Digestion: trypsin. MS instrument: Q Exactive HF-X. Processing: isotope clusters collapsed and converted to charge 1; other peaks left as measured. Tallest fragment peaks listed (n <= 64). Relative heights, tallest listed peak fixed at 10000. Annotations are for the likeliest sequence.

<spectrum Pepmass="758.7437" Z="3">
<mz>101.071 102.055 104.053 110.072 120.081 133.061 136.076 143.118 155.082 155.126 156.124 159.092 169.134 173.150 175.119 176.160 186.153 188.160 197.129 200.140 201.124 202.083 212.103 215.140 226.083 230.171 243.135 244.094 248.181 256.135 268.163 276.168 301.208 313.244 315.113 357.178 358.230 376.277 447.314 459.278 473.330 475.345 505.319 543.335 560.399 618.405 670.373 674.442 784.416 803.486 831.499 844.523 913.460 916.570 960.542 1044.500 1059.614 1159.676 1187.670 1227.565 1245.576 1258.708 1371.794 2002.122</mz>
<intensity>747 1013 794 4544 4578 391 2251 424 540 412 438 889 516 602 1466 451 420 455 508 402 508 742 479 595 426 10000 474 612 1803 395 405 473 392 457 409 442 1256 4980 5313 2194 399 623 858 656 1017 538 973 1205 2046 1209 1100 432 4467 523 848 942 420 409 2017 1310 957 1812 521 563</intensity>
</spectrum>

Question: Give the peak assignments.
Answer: 101.071 = immonium Q, 102.055 = immonium E, 104.053 = immonium M, 230.171 = intact tag, 357.178 = internal-LEN, 358.230 = b1, 376.277 = y1, 447.314 = y2, 459.278 = b2, 560.399 = y3, 670.373 = b4, 674.442 = y4, 784.416 = b5, 803.486 = y5, 913.460 = b6, 916.570 = y6, 1044.500 = b7, 1227.565 = b9-H2O, 1245.576 = b9

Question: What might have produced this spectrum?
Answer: (tmt)-QTPNNEMNSLLENIAK(tmt), probability 99%